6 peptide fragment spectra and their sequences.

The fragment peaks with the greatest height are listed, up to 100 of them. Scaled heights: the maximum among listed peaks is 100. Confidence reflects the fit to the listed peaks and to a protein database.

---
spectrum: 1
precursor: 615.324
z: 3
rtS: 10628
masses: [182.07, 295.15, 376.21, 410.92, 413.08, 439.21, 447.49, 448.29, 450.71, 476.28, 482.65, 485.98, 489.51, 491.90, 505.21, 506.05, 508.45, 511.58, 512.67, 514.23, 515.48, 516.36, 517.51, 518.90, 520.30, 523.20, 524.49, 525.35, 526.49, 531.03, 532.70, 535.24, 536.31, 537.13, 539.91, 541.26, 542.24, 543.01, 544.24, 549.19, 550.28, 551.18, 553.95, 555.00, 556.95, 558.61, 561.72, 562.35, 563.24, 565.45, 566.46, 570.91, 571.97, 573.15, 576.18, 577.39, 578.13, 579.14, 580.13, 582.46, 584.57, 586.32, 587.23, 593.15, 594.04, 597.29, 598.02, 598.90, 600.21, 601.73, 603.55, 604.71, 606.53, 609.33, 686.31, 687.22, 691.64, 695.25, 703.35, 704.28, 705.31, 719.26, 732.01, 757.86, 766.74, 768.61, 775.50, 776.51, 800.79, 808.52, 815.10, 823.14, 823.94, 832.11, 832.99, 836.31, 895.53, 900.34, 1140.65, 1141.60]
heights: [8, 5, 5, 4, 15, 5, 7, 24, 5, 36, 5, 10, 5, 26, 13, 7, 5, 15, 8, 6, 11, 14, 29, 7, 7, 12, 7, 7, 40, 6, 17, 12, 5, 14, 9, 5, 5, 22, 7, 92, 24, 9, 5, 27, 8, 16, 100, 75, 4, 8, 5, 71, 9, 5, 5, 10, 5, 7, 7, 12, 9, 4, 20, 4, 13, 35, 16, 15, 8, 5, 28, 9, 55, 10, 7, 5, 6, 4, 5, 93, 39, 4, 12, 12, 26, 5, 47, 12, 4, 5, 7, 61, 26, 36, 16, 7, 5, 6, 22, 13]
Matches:
- (tmt)-SEPAPLASSAPPAGSLY | 90%
Modified residues: a TMT 6/10/11-plex tag on the N-terminus
Chemical formula: C80[13C]4H131N18[15N]O27
Backbone bonds with an ion: 8 of 16
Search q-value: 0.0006
Measured neutral mass: 1842.950 Da
Explained peaks:
561.72 b10-H2O²⁺
704.28 y7
570.91 b10²⁺
823.14 b16-H2O²⁺
775.50 b15²⁺ or y8
526.49 b9-H2O²⁺
705.31 y7 M+1
832.11 b16²⁺
491.90 b8²⁺
1140.65 b10
1141.60 b10 M+1
732.01 b14²⁺
535.24 b9²⁺
609.33 parent-H2O³⁺
182.07 y1
525.35 b3-H2O
686.31 y7-H2O
895.53 b7
295.15 y2
703.35 b13²⁺
439.21 y4

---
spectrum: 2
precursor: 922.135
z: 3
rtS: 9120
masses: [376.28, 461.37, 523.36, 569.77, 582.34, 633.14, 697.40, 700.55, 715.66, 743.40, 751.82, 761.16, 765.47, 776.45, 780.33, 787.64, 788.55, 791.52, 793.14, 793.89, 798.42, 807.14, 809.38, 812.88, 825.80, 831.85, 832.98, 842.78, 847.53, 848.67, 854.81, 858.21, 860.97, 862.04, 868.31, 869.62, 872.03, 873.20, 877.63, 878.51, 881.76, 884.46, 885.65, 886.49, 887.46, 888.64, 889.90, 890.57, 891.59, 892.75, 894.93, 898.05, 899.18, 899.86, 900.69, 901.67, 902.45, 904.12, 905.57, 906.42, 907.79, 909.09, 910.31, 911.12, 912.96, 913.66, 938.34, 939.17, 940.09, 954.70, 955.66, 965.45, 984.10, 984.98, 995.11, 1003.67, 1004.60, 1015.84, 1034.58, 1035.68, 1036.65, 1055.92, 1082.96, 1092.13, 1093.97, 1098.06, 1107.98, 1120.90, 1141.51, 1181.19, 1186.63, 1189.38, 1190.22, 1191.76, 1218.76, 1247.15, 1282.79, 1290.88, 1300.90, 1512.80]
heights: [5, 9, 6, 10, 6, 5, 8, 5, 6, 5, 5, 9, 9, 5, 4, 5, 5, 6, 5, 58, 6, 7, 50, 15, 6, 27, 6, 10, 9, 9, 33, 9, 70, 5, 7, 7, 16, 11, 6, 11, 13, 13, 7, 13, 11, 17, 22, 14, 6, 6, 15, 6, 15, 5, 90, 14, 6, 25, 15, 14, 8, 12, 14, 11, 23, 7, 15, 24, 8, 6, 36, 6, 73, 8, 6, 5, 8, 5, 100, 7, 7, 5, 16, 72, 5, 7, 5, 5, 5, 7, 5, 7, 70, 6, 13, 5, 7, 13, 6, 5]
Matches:
- LASGGPVDTGPEYQQEVDRELFK(tmt) | 99%
Modified residues: a TMT 6/10/11-plex tag on K23
Chemical formula: C119[13C]4H191N30[15N]O41
Backbone bonds with an ion: 16 of 22
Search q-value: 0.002
Measured neutral mass: 2763.383 Da
Explained peaks:
1034.58 y15²⁺
984.10 y14²⁺
1092.13 y16²⁺
1190.22 y18²⁺
860.97 y21³⁺
793.89 y18³⁺
955.66 y13²⁺
831.85 y20³⁺
812.88 y19³⁺
1218.76 y19²⁺
1290.88 y21²⁺
884.46 y22³⁺
842.78 y11²⁺
461.37 y5²⁺
765.47 y4
761.16 y10²⁺
697.40 b8
523.36 y2
582.34 b7
798.42 b9
1247.15 y20²⁺
1141.51 y17²⁺
376.28 y1

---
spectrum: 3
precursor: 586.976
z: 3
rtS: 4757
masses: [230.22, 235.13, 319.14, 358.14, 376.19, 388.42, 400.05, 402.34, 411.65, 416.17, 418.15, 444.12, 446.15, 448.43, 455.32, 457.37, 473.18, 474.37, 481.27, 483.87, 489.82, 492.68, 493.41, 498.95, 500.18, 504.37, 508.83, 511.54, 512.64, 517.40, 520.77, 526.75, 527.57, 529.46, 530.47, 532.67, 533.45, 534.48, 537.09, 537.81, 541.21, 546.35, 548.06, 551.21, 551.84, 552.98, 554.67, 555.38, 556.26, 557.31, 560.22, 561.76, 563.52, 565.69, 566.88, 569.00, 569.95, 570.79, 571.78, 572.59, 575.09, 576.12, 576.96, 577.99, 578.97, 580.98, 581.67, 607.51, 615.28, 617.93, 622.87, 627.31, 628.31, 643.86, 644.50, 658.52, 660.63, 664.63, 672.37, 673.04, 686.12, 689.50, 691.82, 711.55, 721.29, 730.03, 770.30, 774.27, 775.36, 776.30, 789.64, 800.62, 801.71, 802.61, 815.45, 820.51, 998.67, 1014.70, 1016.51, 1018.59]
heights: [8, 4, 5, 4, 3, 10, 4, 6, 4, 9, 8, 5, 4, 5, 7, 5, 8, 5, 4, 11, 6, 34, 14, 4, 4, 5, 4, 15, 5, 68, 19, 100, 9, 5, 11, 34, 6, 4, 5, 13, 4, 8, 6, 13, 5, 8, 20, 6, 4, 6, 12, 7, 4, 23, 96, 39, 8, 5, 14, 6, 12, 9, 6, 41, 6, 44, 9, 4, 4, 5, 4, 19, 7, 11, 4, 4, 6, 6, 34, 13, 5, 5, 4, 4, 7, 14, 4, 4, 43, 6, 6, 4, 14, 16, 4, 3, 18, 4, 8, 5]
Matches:
- (tmt)-ASGTNDK(tmt)PGGPHY | 99%
Modified residues: a TMT 6/10/11-plex tag on the N-terminus and a TMT 6/10/11-plex tag on K7
Chemical formula: C71[13C]8H121N19[15N]2O24
Backbone bonds with an ion: 9 of 12
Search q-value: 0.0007
Measured neutral mass: 1757.906 Da
Explained peaks:
526.75 b12³⁺
566.88 b7²⁺
580.98 parent-H2O³⁺
775.36 b6
672.37 b10²⁺
492.68 y7²⁺
627.31 y6
730.03 y12²⁺
530.47 y5
643.86 b9²⁺
388.42 b6²⁺ or b2
416.17 y3
473.18 y4
546.35 b4
628.31 y6 M+1
776.30 b6 M+1
319.14 y2

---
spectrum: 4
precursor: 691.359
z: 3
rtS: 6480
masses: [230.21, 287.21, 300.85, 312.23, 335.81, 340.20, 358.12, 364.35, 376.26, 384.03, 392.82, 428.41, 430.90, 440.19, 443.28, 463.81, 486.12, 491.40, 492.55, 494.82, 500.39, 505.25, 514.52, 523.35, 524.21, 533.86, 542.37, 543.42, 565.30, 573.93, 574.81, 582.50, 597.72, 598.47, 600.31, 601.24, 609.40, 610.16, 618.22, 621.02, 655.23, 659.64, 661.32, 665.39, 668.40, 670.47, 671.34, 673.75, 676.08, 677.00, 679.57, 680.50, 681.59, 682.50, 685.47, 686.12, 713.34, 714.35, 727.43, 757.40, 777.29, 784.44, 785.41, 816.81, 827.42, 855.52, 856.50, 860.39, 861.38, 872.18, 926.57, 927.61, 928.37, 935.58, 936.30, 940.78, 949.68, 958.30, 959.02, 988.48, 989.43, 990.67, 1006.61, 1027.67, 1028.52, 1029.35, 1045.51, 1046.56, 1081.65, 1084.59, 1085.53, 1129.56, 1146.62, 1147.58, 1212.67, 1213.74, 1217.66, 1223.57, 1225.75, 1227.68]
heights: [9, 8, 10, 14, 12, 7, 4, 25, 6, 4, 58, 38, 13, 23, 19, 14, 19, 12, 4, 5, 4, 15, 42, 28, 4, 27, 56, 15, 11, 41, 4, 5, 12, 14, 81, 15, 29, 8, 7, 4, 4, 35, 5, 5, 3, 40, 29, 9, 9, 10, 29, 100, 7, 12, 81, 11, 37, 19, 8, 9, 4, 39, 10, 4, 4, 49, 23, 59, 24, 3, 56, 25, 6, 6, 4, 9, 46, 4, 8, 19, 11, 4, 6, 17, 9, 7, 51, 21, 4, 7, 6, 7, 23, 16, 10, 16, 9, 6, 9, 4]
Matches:
- (tmt)-NVVQGGAATGQFLC(cam)QHR | 99%
Modified residues: a TMT 6/10/11-plex tag on the N-terminus and carbamidomethylation on C14
Chemical formula: C85[13C]4H143N28[15N]O26S
Backbone bonds with an ion: 15 of 16
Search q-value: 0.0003
Measured neutral mass: 2071.055 Da
Explained peaks:
680.50 b12²⁺
685.47 parent-H2O³⁺
600.31 y4
860.39 y6
542.37 b3
926.57 b8
1045.51 y8
855.52 b7
949.68 b16²⁺
514.52 b9²⁺
573.93 y9²⁺
670.47 b4
784.44 b6
428.41 b7²⁺
713.34 y5
609.40 y10²⁺
523.35 y8²⁺
533.86 b10-H2O²⁺
927.61 b8 M+1
861.38 y6 M+1
440.19 y3
856.50 b7 M+1
1146.62 y9
1046.56 y8 M+1
443.28 b2
988.48 y7
714.35 y5 M+1
1027.67 b9
1147.58 y9 M+1
601.24 y4 M+1
543.42 b3 M+1
463.81 b8²⁺
312.23 y2
989.43 y7 M+1
785.41 b6 M+1
1212.67 b11
300.85 y4²⁺
1217.66 y10
1028.52 b9 M+1
727.43 b5
1084.59 b10
1129.56 y9-NH3
1085.53 b10 M+1
494.82 y7²⁺

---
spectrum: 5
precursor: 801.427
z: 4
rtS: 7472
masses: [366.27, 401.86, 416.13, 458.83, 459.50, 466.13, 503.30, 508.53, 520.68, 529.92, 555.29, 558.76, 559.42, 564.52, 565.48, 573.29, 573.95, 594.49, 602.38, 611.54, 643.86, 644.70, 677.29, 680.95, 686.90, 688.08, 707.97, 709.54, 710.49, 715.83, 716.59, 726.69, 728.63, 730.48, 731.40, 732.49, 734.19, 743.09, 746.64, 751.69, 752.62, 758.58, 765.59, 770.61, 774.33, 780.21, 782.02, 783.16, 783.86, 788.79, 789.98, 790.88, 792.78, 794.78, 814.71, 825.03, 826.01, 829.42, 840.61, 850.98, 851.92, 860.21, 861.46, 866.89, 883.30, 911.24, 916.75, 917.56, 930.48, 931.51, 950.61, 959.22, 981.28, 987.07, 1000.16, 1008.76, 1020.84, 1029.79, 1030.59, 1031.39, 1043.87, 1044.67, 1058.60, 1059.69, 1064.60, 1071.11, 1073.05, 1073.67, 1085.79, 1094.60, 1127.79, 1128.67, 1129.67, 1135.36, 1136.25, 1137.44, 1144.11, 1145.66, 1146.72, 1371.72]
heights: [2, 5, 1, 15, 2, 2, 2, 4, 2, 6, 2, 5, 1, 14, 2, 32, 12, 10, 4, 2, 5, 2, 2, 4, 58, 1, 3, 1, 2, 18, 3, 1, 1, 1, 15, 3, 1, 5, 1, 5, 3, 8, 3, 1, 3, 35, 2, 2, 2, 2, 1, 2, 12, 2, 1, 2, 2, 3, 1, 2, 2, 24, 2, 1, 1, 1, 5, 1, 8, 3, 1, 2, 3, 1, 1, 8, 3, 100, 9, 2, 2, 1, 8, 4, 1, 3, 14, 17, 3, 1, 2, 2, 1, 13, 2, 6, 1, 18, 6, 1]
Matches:
- (tmt)-SVSVEAQQSPELC(cam)GSQVATVPETGRK(tmt) | 99%
Modified residues: a TMT 6/10/11-plex tag on the N-terminus, carbamidomethylation on C13 and a TMT 6/10/11-plex tag on K26
Chemical formula: C129[13C]8H230N36[15N]2O47S
Backbone bonds with an ion: 14 of 25
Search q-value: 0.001
Measured neutral mass: 3201.679 Da
Explained peaks:
1029.79 y17²⁺
686.90 y17³⁺
780.21 y13²⁺
573.29 b9²⁺
860.21 y14²⁺
715.83 y18³⁺
1145.66 b9
458.83 y6²⁺
731.40 b5
1073.05 y18²⁺
1135.36 b20-H2O²⁺
573.95 y14³⁺
594.49 y9²⁺
1058.60 b8
930.48 b7
1008.76 b17²⁺
1146.72 b9 M+1
751.69 y12²⁺
643.86 y10²⁺
602.38 b4
508.53 y7²⁺
1059.69 b8 M+1
707.97 y11²⁺
732.49 b5 M+1
981.28 y16²⁺
931.51 b7 M+1

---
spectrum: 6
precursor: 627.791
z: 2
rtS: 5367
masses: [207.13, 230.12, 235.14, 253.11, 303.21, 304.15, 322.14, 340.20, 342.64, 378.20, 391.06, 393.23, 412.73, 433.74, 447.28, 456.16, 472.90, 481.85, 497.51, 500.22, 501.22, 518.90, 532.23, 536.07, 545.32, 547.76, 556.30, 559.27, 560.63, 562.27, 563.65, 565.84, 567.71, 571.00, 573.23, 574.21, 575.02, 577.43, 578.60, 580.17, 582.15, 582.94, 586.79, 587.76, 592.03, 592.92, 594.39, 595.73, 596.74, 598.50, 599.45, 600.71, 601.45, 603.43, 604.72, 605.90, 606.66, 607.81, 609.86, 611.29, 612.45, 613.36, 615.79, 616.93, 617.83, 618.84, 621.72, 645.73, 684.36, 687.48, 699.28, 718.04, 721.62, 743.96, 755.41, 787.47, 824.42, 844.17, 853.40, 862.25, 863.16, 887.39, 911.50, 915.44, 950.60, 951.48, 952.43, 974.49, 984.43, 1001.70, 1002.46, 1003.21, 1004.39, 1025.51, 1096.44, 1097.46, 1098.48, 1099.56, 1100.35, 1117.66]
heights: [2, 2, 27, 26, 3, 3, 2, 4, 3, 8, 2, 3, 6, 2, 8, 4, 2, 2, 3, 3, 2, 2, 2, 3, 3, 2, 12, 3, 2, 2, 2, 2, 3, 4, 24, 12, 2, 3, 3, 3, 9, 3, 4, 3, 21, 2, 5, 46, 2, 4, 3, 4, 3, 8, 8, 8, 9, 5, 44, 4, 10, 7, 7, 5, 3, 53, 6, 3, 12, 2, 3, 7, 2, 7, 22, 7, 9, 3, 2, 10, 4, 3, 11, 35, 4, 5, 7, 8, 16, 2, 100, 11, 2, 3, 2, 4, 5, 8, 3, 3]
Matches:
- (tmt)-YYAGAC(cam)SPH | 99%
Modified residues: a TMT 6/10/11-plex tag on the N-terminus and carbamidomethylation on C6
Chemical formula: C53[13C]4H80N13[15N]O16S
Backbone bonds with an ion: 7 of 8
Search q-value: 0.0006
Measured neutral mass: 1253.567 Da
Explained peaks:
1002.46 b7
618.84 parent-H2O²⁺
915.44 b6
235.14 y2-H2O
253.11 y2
755.41 b5
984.43 b7-H2O
684.36 b4
556.30 b2
862.25 y8
974.49 a7
1099.56 b8
340.20 y3
863.16 y8 M+1
500.22 y4
393.23 b1
699.28 y7
322.14 y3-H2O

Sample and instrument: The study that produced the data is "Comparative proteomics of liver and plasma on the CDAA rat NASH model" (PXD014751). Material from Rattus norvegicus was analysed. Experimental condition: strain: Han Wistar (RjHan:WI); time: 12 weeks on diet; diet: CDAA and CSAA animals mixed in one TMT plex. The digest was prepared with trypsin. Instrument: Orbitrap Fusion Lumos (fragmentation by CID). Fragment m/z values are accurate only to about 0.5.